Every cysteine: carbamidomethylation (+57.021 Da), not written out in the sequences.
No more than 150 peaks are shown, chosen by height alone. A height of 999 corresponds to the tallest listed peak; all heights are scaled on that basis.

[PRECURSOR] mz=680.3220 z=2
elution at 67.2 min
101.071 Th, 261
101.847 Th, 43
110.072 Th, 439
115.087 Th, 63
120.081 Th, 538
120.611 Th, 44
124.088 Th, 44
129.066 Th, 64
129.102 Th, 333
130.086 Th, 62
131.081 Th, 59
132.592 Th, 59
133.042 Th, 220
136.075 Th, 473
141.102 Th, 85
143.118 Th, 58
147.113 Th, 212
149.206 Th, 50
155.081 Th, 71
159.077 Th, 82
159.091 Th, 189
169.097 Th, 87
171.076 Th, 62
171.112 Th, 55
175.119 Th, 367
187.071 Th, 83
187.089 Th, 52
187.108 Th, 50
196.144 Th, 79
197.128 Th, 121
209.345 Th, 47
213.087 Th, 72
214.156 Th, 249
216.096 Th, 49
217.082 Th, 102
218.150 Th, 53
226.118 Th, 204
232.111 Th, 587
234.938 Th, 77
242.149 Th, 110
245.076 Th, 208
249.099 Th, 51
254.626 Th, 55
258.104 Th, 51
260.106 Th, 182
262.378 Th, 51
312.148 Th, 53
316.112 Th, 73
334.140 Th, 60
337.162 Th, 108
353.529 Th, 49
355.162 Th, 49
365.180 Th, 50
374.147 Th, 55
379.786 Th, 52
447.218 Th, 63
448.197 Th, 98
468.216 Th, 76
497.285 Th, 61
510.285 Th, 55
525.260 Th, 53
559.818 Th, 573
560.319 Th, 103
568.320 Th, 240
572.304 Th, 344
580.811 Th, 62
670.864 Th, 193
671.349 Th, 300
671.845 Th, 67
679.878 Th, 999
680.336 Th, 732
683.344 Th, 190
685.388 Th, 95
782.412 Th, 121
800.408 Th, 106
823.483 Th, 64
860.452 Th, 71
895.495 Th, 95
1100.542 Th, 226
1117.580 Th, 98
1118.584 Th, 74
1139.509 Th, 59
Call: CVNWDLPQEAK
Certainty: confident, 99%
Monoisotopic mass: 1358.6289 Da | Share of listed intensity explained: 24% | Cleavages seen: 7 of 10 | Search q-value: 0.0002 | Precursor neutral mass: 1358.629 Da
Fragment annotation:
* 147.113 = y1 +K
* 218.150 = y2 +A
* 572.304 = y5 +PQE
* 685.388 = y6 +L
* 800.408 = y7 +D
* 1100.542 = y9 +NW
* 260.106 = b2 +CV
* 374.147 = b3 +N
* 129.102 = y1-18
* 130.086 = y1-17
* 133.042 = a1
* 232.111 = a2
* 355.162 = int PQE
* 101.071 = imm. Q
* 159.091 = imm. W

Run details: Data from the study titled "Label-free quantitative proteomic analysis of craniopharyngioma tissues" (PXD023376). Species of origin: Homo sapiens. Sample conditions: material: tumor tissue; clinical group: adamantinomatous craniopharyngioma. Proteolytic enzyme: trypsin. Setup: Q Exactive Plus, HCD.